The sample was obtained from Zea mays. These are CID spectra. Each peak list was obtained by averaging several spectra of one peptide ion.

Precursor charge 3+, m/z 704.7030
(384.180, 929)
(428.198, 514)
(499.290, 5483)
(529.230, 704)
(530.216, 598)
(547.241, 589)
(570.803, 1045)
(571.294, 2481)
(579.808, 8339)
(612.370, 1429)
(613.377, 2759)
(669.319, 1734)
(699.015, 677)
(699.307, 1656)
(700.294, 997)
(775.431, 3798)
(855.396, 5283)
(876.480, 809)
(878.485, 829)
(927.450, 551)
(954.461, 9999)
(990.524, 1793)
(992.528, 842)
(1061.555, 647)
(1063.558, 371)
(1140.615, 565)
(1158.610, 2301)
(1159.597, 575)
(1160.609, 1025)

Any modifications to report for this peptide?
No, none to report.

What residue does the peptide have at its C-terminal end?
R, arginine.

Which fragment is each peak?
y4+	499.290
y5+ +I	612.370
y6+ +Y	775.431
y7+ +T	876.480
y8+ +N	990.524
y9+ +A	1061.555
y10+ +P	1158.610
y10++	579.808
b6+	699.307
b8+ +VG	855.396
b8++	428.198
b9+ +V	954.461
b13++	669.319
y10-H2O++	570.803
y10-NH3++	571.294
precursor-NH3+++	699.015
internal PANT	384.180
internal PANTY	547.241
y10+ 13C	1159.597

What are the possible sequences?
RGQNQDVGVPANTYIPLNR
Chance of being right: 0.99
Other possibilities: nothing close

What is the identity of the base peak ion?
Identity of m/z 954.461: b9+ - the first 9 residues (RGQNQDVGV), charge 1+.

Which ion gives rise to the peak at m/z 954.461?
m/z 954.461 represents b9+, namely the first 9 residues (RGQNQDVGV), charge 1+.

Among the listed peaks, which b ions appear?
b6, b8, b9 and b13.